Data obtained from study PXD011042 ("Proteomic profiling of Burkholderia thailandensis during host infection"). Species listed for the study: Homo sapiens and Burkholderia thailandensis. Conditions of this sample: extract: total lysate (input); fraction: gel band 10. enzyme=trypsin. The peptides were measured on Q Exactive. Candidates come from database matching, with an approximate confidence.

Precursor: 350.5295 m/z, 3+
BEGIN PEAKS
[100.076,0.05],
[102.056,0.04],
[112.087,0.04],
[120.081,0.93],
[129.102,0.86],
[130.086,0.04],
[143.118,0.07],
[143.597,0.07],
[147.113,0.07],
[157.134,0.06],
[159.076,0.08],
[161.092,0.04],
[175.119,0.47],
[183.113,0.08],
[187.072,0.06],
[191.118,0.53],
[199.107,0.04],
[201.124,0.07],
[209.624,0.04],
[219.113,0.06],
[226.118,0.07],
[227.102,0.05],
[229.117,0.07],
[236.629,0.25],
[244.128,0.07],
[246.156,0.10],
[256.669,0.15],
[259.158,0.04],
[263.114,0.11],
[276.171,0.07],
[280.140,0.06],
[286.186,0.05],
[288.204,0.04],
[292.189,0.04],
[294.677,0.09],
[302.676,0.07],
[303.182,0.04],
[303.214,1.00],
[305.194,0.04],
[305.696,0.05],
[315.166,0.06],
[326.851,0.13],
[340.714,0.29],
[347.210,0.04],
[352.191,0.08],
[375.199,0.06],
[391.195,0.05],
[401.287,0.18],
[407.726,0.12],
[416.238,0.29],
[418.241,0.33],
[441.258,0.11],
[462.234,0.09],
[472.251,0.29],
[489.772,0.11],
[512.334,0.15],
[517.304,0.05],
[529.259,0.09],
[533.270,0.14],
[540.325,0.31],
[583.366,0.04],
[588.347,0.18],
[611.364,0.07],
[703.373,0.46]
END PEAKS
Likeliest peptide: AFKDAVN[Deamidated]KR
Chance of being right: 99%
Modifications: deamidation on N7
Theoretical neutral mass: 1048.5665 Da
Error: +0.1 ppm
Intensity explained: 58%
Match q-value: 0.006
Organism: Burkholderia thailandensis
Interpreted peaks:
ion	m/z
imm. R-NH3	112.087
imm. F	120.081
y2-NH3++	143.597
internal DA-CO	159.076
y1	175.119
internal DA	187.072
a2	191.118
y3++	209.624
b2	219.113
internal KD	244.128
y4++	259.158
internal FK	276.171
y2-NH3	286.186
y5++	294.677
y2	303.214
internal KDA	315.166
y8+++	326.851
b3	347.210
y6++	352.191
internal FKD	391.195
y7-NH3++	407.726
y7++	416.238
y3	418.241
b4	462.234
y8++	489.772
y4	517.304
b5	533.270
y5	588.347
y6	703.373